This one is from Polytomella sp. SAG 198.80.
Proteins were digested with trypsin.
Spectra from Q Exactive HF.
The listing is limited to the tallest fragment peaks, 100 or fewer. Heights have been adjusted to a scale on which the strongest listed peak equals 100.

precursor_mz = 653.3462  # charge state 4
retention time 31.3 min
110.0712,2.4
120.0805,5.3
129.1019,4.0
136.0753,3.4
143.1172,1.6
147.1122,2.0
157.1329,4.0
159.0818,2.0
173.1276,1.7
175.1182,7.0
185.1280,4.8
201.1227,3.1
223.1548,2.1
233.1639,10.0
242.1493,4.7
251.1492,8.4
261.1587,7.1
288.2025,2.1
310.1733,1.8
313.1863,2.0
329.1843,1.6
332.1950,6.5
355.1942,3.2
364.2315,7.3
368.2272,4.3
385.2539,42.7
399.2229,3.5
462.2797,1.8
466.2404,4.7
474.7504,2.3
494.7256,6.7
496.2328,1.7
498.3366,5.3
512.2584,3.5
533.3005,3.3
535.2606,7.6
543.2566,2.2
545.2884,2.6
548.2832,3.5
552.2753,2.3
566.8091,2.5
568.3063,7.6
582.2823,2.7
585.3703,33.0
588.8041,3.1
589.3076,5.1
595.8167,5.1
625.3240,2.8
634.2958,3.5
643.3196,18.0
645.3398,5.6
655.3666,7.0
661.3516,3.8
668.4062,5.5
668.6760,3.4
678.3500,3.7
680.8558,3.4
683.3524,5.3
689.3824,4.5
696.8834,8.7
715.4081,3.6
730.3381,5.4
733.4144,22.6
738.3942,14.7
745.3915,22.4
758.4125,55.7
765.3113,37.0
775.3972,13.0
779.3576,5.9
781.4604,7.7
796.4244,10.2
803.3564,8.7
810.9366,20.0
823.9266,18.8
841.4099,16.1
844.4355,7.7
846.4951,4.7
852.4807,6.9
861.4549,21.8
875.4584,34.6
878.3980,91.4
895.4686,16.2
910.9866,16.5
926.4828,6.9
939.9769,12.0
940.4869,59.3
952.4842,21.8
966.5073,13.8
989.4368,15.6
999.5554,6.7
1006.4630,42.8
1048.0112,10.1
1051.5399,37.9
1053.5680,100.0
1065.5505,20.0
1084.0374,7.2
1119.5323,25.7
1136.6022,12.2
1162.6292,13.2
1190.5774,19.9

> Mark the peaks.
- y1 +R, 175.1182
- y2 +L, 288.2025
- y3 +P, 385.2539
- y4 +I, 498.3366
- y5 +S, 585.3703
- y7 +EM[Oxidation], 861.4549
- y9 +EE, 1119.5323
- b2 +LF, 261.1587
- b3 +A, 332.1950
- b13(2+), 696.8834
- b15(2+) +VE, 810.9366
- b16(2+) +E, 875.4584
- b17(2+) +E, 939.9769
- y3-NH3, 368.2272
- y6-CH4SO, 668.4062
- b19-H2O(2+), 1048.0112
- a2, 233.1639
- imm. H, 110.0712
- imm. F, 120.0805

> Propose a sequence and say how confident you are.
- LFAISGHVNRPVTVEEEM[Oxidation]SIPLR | 99%

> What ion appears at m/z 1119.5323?
The signal at m/z 1119.5323 corresponds to y9, namely the last 9 residues (EEEMSIPLR), charge 1+.

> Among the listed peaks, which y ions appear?
y1, y2, y3, y4, y5, y7 and y9.

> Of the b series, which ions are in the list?
b2, b3, b13, b15, b16 and b17.